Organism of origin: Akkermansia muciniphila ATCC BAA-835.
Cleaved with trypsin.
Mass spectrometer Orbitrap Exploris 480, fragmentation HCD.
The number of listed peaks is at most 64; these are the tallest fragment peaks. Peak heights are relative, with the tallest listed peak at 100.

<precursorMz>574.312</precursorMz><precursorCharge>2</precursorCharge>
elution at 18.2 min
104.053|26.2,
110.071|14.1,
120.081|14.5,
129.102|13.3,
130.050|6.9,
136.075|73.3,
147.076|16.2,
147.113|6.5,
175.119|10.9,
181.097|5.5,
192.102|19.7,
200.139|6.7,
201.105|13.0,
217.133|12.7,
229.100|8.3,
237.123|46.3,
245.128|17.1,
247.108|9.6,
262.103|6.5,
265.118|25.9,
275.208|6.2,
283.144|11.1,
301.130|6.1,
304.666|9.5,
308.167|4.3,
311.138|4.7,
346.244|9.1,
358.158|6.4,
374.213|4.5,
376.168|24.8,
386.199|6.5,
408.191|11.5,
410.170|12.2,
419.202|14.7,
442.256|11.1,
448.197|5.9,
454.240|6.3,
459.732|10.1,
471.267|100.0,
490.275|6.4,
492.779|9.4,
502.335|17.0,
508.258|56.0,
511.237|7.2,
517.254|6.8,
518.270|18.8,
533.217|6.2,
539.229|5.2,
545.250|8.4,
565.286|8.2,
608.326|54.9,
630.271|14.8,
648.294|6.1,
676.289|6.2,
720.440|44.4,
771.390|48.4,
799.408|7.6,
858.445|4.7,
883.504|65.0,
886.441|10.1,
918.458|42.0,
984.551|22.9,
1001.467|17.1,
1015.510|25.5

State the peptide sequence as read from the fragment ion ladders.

A neutral mass of 1146.609 Da follows from the precursor at m/z 574.312 with charge 2+.

The y-ion series, read from the C-terminus, with a start of 19.018 (water plus a proton):
y1 147.113: +128.095 = K
y2 275.208: +128.095 = K
y3 346.244: +71.036 = A
y? 502.335: +156.091 = a gap that fits R, or G + V (order open)
y? 720.440: +218.105 = a gap that fits A + F (order open)
y? 883.504: +163.064 = Y
y? 984.551: +101.047 = T
What is left from the last y ion to MH+: 163.07 = Y

Sequence with mass gaps: YTY{218.105}{156.091}AKK.

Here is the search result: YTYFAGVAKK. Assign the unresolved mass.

Gap 218.105 -> FA (218.106)
Gap 156.091 -> GV (156.090)
Its calculated mass is 1146.607 Da, and the precursor gives 1146.609.

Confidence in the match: confident, 99%
Fragment matches: 120.08 = imm F | 129.10 = y(1)-H2O | 136.08 = imm Y | 147.11 = y(1) | 237.12 = a(2) | 247.11 = b(2)-H2O | 265.12 = b(2) | 275.21 = y(2) | 346.24 = y(3) | 410.17 = b(3)-H2O | 442.26 = y(8)++ | 492.78 = y(9)++ | 502.34 = y(5) | 720.44 = y(7) | 883.50 = y(8) | 984.55 = y(9)
Another precursor seems to contribute: MPFYHPAQR, charge 2, m/z 573.78; its peaks: 175.12 = y(1) | 229.10 = b(2) | 374.21 = y(3) | 376.17 = b(3) | 471.27 = y(4) | 539.23 = b(4) | 608.33 = y(5) | 676.29 = b(5) | 771.39 = y(6) | 918.46 = y(7) | 1015.51 = y(8)